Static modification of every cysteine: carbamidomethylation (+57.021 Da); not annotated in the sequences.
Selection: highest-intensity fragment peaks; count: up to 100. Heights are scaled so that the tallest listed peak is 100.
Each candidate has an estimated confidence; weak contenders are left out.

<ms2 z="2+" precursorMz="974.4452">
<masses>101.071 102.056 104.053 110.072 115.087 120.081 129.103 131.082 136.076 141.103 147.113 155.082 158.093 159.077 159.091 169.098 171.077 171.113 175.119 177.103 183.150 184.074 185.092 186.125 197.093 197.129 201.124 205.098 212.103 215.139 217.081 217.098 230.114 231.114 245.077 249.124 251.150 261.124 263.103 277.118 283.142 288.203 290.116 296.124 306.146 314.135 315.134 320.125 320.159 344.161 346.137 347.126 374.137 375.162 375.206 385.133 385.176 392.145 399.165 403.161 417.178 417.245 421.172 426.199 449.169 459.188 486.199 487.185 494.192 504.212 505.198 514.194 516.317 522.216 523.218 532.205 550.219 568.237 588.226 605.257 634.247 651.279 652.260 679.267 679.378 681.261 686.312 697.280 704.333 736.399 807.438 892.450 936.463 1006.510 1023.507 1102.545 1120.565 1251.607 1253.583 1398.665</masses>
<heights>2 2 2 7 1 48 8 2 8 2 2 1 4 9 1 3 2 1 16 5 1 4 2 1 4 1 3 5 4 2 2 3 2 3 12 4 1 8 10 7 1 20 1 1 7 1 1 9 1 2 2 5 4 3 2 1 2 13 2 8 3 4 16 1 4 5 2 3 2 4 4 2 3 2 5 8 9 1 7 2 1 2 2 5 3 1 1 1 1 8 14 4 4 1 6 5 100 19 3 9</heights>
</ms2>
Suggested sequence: TGFDEFMPSEAGYVELR, probability 99%
Molecular formula: C87H126N20O29S; Theoretical neutral mass: 1946.8720 Da; Error: +2.0 ppm; Explained intensity: 74%; Bond coverage: 14 of 16; Stretches of unproven order: T1-G2, S9-E10
Matched peaks:
102.056,immonium E
104.053,immonium M
120.081,immonium F
131.082,a2
136.076,immonium Y
158.093,y1-NH3
159.077,b2
175.119,y1
177.103,int(GF-CO)
185.092,int(PS)
205.098,int(GF)
217.081,int(SE)
245.077,int(DE)
249.124,int(EF-CO)
263.103,int(FD)
277.118,int(EF)
288.203,y2
296.124,int(PSE-H2O)
306.146,b3
314.135,int(PSE)
320.125,int(GFD)
320.159,int(GYV)
374.137,int(FDE-H2O)
392.145,int(FDE)
403.161,b4-H2O
417.245,y3
421.172,b4
449.169,int(GFDE)
516.317,y4
522.216,a5
532.205,b5-H2O
550.219,b5
605.257,int(PSEAGY)
679.267,b6-H2O
679.378,y5
697.280,b6
736.399,y6
807.438,y7
1023.507,y9
1102.545,y10-H2O
1120.565,y10
1251.607,y11
1398.665,y12

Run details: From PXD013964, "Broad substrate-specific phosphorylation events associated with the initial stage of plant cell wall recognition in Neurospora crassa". Sample from Neurospora crassa. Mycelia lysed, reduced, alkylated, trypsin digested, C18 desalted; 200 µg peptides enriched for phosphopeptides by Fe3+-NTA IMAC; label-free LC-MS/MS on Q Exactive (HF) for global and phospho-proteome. Experimental condition: strain: FGSC 2489; genotype: wild type; medium: Vogel's salts, pre-grown on 2% sucrose; treatment: D-galacturonic acid + L-rhamnose; dose: 1 mM each; time: 2 minute. Peptides were generated by digestion with trypsin.